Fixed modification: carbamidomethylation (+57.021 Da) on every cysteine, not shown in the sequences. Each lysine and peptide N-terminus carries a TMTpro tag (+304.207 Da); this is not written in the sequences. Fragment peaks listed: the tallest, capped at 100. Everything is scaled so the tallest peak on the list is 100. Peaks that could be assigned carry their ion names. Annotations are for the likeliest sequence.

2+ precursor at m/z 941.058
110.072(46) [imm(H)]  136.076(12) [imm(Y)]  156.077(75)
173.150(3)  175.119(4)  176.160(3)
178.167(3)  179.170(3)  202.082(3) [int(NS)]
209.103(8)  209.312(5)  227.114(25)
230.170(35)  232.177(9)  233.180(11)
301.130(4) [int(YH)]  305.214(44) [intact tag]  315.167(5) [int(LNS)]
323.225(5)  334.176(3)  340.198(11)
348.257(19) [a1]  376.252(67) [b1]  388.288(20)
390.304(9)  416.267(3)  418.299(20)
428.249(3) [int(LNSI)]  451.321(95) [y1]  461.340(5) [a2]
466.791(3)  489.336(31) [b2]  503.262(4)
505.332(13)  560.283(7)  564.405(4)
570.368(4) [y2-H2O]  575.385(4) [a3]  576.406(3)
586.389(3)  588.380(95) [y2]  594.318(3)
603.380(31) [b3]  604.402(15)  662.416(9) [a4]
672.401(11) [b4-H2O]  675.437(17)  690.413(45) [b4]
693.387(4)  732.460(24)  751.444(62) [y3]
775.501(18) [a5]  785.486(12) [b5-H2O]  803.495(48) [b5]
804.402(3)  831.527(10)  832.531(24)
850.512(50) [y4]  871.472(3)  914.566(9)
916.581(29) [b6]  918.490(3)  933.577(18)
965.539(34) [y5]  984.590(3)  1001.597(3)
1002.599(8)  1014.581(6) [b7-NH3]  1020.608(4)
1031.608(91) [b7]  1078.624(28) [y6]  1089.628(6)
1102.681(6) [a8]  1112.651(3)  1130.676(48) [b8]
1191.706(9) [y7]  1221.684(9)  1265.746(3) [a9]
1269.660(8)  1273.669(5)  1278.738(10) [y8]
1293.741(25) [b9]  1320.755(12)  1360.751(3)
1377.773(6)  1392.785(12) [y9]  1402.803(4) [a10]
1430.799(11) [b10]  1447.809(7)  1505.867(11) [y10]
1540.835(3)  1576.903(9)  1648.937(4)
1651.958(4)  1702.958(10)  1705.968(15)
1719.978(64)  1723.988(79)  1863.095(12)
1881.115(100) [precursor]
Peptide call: ALNSIIDVYHK
Posterior probability: 99%
Other candidates: none
Molecular formula: C74[13C]14H143N17[15N]4O23
Monoisotopic mass: 1880.1017 Da
From protein: Protein S100-A8 (S100A8, P05109)
Taxon: Homo sapiens
Neutral mass: 1880.101 Da

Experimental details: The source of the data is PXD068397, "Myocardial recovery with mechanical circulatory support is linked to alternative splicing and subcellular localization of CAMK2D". organism=Homo sapiens. The digesting enzyme was trypsin. Spectrometer: Q Exactive HF-X. Fragment peaks have been charge-reduced to 1+ wherever their charge could be determined.